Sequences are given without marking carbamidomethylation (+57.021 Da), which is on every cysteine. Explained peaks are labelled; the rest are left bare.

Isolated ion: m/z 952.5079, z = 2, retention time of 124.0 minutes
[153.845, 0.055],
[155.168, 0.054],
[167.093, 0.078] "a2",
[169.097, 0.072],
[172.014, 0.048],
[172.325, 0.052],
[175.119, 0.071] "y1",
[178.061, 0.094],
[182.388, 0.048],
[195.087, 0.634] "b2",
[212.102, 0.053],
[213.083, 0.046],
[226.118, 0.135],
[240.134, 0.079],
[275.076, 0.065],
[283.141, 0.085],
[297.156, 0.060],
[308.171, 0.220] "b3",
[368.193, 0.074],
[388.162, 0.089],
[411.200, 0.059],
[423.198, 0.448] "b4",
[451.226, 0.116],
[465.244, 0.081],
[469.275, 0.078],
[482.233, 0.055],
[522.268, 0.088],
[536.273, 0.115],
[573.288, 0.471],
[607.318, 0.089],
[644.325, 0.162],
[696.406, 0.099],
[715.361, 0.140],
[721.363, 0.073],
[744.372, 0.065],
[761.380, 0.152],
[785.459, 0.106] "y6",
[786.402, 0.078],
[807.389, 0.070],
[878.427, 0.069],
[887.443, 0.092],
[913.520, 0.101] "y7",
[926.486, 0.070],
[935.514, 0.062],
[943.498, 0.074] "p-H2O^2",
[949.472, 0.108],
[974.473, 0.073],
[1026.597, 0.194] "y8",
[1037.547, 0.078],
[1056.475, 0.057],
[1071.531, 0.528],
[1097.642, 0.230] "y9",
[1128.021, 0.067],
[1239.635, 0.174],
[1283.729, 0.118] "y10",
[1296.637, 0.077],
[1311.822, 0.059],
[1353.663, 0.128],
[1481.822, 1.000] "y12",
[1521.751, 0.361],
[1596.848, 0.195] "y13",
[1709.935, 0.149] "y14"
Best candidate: GHLDPTWALQQLQQLR - 0.99
Chemical formula: C85H134N26O24 | Calculated monoisotopic mass: 1903.0064 Da | Explained intensity: 42% | Backbone bonds with an ion: 9 of 15

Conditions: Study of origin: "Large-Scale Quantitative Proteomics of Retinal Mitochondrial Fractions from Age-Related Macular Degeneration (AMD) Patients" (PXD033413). Source species: Homo sapiens. For digestion, trypsin was used. Spectra from Orbitrap Fusion Lumos.